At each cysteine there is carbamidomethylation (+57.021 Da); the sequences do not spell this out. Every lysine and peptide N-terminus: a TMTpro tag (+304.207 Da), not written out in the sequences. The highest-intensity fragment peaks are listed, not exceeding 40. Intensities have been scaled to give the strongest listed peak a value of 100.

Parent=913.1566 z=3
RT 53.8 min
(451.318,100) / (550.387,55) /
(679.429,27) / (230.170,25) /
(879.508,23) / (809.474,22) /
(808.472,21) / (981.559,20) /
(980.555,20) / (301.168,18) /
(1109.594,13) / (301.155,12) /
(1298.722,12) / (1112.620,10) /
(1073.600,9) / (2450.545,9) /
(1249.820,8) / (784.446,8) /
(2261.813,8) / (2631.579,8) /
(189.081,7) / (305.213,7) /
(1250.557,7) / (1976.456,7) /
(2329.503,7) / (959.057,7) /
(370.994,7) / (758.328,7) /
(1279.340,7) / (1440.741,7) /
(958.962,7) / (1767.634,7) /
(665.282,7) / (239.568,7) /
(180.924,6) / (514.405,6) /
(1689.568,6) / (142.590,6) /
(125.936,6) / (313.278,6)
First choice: KMEDSVGCLETAEEVK, almost certain, 99%
Precursor error: -0.6 ppm
Intensity explained: 55%
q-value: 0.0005
Organism: Homo sapiens
Peak assignments:
- 451.32: y1 +K
- 550.39: y2 +V
- 679.43: y3 +E
- 808.47: y4 +E
- 879.51: y5 +A
- 980.56: y6 +T
- 1109.59: y7 +E
- 1112.62: b4
- 1298.72: b6 +SV
- 305.21: intact tag
- 981.56: y6+i

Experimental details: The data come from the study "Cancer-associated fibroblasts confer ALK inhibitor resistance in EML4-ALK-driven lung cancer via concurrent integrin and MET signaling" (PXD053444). This sample is of Homo sapiens origin. Digestion was done with trypsin. Recorded with HCD fragmentation (instrument: Q Exactive).